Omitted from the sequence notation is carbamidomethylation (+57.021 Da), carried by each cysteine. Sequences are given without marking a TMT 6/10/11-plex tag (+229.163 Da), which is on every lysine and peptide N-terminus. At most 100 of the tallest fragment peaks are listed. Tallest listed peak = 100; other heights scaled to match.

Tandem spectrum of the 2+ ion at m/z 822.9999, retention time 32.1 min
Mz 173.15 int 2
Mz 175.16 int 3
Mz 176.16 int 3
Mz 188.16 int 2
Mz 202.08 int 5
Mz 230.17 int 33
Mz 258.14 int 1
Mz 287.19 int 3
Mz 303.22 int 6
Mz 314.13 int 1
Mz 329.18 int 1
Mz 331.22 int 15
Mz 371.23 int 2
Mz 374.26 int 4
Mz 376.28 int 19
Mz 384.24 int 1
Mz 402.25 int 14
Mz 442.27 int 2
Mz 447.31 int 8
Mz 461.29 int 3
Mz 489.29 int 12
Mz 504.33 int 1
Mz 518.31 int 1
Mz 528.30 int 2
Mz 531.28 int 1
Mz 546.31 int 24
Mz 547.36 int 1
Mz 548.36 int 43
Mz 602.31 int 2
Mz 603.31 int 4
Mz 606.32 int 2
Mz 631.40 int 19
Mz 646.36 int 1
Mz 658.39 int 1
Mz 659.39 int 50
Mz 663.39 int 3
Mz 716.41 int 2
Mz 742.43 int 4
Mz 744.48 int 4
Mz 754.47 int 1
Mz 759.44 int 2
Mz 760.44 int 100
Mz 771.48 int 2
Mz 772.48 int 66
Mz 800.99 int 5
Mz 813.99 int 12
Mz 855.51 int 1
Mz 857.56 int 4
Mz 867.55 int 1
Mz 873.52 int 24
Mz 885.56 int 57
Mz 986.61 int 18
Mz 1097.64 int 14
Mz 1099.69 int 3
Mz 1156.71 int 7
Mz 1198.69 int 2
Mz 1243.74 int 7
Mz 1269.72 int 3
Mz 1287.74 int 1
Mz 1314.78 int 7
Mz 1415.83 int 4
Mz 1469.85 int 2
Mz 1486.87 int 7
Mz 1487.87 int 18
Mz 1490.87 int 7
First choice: TASGIIIPDTAK
Conf.: very strong
Calculated mass: 1643.9864 Da
Share of listed intensity explained: 88%
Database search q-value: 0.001
Order taken from the database: none
Ions assigned: 760.44: y5 | 772.48: b6 | 885.56: b7 | 659.39: b5 | 548.36: y3 | 230.17: cleaved tag | 546.31: b4 | 873.52: y6 | 376.28: y1 | 631.40: a5 | 986.61: y7 | 331.22: b1 | 1097.64: b9 | 402.25: b2 | 489.29: b3 | 813.99: precursor-H2O 2+ | 447.31: y2 | 1243.74: y10 | 1314.78: y11 | 1156.71: y9 | 303.22: a1 | 374.26: a2 | 744.48: a6 | 742.43: y5-H2O | 857.56: a7 | 663.39: y4 | 1099.69: y8 | 461.29: a3 | 1269.72: b11 | 1198.69: b10 | 371.23: internal SGII | 528.30: b4-H2O | 867.55: b7-H2O | 384.24: b2-H2O | 329.18: internal ASGI | 754.47: b6-H2O | 518.31: a4 | 855.51: y6-H2O | 646.36: y4-NH3 | 314.13: internal PDT | 258.14: internal SGI

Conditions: Organism(s): Chryseobacterium sp. P567. A doxycycline-degrading bacterium, Chryseobacterium sp. WX1, was studied to understand the molecular basis of doxycycline degradation. Cells were grown in triplicate in degradation medium with or without doxycycline (50 mg/L) for 24 h, and proteomes were compared by TMT-labelled quantitative proteomics, with the pooled TMT sample fractionated into 14 runs. Recorded for this sample: strain: WX1; material: cells; time: 24 h; medium: doxycycline degradation medium. Cleavage enzyme: trypsin. Acquisition details: instrument Orbitrap Exploris 480, fragmentation HCD.